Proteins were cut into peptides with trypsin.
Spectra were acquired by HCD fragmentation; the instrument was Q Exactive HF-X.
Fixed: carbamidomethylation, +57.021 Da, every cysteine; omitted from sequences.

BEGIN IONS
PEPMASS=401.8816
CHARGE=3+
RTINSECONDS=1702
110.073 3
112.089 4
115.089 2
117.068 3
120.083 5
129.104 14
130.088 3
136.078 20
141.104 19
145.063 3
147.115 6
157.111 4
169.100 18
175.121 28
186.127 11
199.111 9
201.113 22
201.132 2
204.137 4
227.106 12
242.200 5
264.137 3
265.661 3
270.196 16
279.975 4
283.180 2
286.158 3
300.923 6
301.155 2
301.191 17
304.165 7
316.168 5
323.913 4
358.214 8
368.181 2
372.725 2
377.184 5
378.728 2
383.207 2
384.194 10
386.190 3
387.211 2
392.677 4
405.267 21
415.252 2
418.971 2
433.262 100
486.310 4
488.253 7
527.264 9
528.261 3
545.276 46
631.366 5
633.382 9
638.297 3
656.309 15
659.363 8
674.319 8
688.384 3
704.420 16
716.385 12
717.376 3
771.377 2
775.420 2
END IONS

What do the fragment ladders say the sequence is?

The 3+ precursor ion, m/z 401.8816, has neutral mass 1202.623 Da.

y series read C-terminus first; origin at water plus a proton (19.018):
y1 175.121: +156.103 = R
y2 304.165: +129.044 = E
y4 488.253: +184.088 = a gap consistent with P + S
y5 545.276: +57.023 = G
y6 674.319: +129.043 = E
y7 771.377: +97.058 = P
Between the last y ion and the whole peptide (MH+): 432.25 = a gap that this step does not resolve

b ions read from the N-terminal end; the starting point is a proton (1.007):
b2 270.196: +269.189 = a gap consistent with L/I + R
b3 433.262: +163.066 = Y
b5 659.363: +226.101 = a gap consistent with E + P
b6 716.385: +57.022 = G

Together the steps give <gap 269.189>YPEG<gap 184.088>ER, with each open stretch written as its mass.

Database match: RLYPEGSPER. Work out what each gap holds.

The gap of 269.189 is RL, calculated 269.185.
The gap of 184.088 is SP, calculated 184.085.
The peptide's calculated mass is 1202.604 Da.

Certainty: 99%
Peak assignments: 433.262 is b3; 545.276 is y5; 175.121 is y1; 201.113 is y3++; 405.267 is a3; 136.078 is Imm-Y; 270.196 is b2; 656.309 is y6-H2O; 716.385 is b6; 227.106 is int. PE; 384.194 is y3-NH3; 199.111 is int. PE-CO; 527.264 is y5-H2O; 674.319 is y6; 659.363 is b5; 488.253 is y4; 304.165 is y2; 631.366 is a5; 377.184 is y7-H2O++; 242.200 is a2; 112.089 is Imm-R-NH3; 157.111 is y1-H2O; 265.661 is b4++; 386.190 is y7++; 286.158 is y2-H2O; 145.063 is int. GS; 688.384 is a6; 117.068 is int. GS-CO; 264.137 is y5-H2O++; 415.252 is b3-H2O; 771.377 is y7; 383.207 is y3-H2O